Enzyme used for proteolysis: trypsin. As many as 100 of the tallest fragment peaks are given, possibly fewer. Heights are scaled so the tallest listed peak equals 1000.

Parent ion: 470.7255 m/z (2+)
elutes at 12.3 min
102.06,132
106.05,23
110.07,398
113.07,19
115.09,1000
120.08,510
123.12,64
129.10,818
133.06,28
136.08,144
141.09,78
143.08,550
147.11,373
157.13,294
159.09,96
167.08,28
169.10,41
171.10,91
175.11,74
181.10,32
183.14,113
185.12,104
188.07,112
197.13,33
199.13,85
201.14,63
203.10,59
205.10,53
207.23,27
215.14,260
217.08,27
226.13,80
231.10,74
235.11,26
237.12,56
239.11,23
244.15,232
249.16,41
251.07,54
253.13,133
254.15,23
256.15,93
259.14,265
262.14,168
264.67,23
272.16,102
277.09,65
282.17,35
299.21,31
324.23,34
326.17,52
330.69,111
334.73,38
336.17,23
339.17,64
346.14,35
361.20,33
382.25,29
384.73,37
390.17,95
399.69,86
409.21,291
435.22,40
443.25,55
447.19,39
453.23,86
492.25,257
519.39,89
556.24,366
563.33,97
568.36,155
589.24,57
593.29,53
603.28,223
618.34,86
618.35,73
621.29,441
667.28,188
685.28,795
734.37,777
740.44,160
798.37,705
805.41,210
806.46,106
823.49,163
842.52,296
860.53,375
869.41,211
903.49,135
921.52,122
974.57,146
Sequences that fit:
  AALEM[+15.9949]FDK (confidence 99%)
Elemental formula: C41H65N9O14S
Monoisotopic mass: 939.4372 Da
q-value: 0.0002
Measured neutral mass: 939.436 Da
Order not shown by the fragments: none
Peak annotations:
ion	m/z
E immonium	102.06
a2	115.09
F immonium	120.08
y1	147.11
y2	262.14
int(LEM[+15.9949])	390.17
y6(2+)	399.69
y3	409.21
y4-CH4SO	492.25
y4	556.24
y5-CH4SO	621.29
y5-H2O	667.28
y5	685.28
y6-CH4SO	734.37
y6	798.37
y7-CH4SO	805.41
y7	869.41